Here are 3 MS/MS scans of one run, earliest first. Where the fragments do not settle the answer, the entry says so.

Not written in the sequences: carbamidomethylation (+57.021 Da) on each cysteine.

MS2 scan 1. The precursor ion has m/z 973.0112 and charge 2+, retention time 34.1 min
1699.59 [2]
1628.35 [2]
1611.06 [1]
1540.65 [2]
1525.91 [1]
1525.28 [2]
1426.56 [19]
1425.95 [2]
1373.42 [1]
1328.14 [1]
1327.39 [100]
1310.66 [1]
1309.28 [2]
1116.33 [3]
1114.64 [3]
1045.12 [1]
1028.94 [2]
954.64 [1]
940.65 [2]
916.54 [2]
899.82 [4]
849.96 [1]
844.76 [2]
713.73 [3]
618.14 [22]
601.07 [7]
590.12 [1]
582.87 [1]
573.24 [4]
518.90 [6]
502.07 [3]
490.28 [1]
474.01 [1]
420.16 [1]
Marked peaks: a14 (1425.95), y15-18 (1426.56)
Candidates, best first:
1) WEALEGAAAAKELIASKAD selected as M+1 (40%)
Neutral mass: 1944.008 Da (M+1 peak)

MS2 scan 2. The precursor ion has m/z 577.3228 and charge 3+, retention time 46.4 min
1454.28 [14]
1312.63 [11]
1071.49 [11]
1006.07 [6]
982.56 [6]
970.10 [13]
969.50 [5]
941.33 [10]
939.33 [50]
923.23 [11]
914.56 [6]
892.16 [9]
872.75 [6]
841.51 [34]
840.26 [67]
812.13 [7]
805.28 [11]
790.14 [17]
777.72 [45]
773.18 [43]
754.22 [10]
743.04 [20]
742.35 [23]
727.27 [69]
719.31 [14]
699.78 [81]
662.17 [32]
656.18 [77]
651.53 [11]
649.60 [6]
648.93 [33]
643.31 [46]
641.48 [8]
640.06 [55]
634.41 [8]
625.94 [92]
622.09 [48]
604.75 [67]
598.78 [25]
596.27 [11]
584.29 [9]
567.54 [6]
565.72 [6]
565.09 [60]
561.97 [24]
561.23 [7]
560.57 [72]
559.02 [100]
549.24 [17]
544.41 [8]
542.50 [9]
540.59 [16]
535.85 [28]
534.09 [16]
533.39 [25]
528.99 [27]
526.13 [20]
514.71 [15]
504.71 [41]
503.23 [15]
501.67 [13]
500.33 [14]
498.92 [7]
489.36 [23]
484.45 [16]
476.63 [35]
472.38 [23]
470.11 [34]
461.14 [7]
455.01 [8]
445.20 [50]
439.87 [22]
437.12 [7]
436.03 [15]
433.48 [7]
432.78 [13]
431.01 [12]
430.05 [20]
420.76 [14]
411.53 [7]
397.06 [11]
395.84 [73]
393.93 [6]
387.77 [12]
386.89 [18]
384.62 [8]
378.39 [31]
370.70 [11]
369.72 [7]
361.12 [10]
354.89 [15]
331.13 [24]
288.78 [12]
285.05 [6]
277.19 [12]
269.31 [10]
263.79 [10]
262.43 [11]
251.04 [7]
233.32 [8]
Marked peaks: y3 (331.13), y7^2 (395.84), b8-18^2 (411.53), b8^2 (420.76), b4 (430.05), y8^2 (445.20), b9-18^2 (461.14), b9^2 (470.11), y9^2 (501.67), b5-17 (526.13), b10^2 (534.09), b11^2 (598.78), b6 (656.18), y6 (662.17), b13^2 (699.78), b14-18^2 (719.31), b7 (727.27), y7-17 (773.18), b15^2 (777.72), y7 (790.14), b8 (840.26), b9 (939.33)
Candidates, best first:
1) GKDELLALVQETTGVR selected as M+1 (99%)
Chemical formula: C74H129N21O26
Explained intensity: 35%
Bonds covered: 9 of 15
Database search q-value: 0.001
Neutral mass: 1728.947 Da (M+1 peak)

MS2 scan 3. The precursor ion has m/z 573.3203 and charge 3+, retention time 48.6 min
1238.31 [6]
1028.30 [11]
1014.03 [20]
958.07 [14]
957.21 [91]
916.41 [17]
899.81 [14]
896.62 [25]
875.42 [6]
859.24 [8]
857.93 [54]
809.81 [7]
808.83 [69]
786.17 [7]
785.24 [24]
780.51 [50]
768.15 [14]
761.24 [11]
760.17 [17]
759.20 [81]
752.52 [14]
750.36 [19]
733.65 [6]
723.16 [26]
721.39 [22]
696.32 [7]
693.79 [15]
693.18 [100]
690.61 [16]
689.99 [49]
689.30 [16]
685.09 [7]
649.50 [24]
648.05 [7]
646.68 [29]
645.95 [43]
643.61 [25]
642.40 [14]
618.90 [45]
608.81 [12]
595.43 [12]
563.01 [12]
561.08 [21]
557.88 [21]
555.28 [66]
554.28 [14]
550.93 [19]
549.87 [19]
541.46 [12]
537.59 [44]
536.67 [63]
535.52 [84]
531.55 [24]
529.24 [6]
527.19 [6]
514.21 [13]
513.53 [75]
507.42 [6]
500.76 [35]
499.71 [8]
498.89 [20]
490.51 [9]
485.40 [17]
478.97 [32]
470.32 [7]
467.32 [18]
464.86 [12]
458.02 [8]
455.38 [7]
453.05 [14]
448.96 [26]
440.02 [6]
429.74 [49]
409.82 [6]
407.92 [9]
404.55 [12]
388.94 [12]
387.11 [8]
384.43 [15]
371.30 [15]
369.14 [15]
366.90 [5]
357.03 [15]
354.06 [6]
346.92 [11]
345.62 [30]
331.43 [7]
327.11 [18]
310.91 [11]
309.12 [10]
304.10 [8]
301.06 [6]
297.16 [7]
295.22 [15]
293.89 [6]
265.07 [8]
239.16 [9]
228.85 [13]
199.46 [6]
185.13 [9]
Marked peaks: y8^2 or b8^2 (429.74), y9^2 (464.86), b9^2 (478.97), y10^2 (513.53), b10^2 (535.52), b5 (618.90), y6 (645.95), b6 (689.99), b13^2 (693.18), y7 or y14^2 (759.20), b15^2 (785.24), y15^2 (808.83), b9 (957.21), b9 13C (958.07)
Candidates, best first:
1) VVFCIAPAVLDEAIAK selected as M+2 (99%)
Chemical formula: C79H130N18O22S
Explained intensity: 36%
Bonds covered: 8 of 15
Neutral mass: 1716.939 Da (M+2 peak)

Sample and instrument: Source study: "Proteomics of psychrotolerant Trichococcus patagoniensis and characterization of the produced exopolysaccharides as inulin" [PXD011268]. Organism(s): Trichococcus patagoniensis. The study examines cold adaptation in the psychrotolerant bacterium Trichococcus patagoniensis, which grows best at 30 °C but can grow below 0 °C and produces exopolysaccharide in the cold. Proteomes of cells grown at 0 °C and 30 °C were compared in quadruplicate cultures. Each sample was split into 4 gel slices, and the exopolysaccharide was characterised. Sample details: strain: DSM 18806T; material: cells; treatment: growth at 30 °C; extract: French press lysate, in-gel tryptic digest; fraction: gel slice c. The enzyme used for digestion was trypsin. Peptides were fragmented with CID and the spectra were recorded on LTQ Orbitrap. Low-resolution MS/MS; allow 0.5 m/z on fragment masses.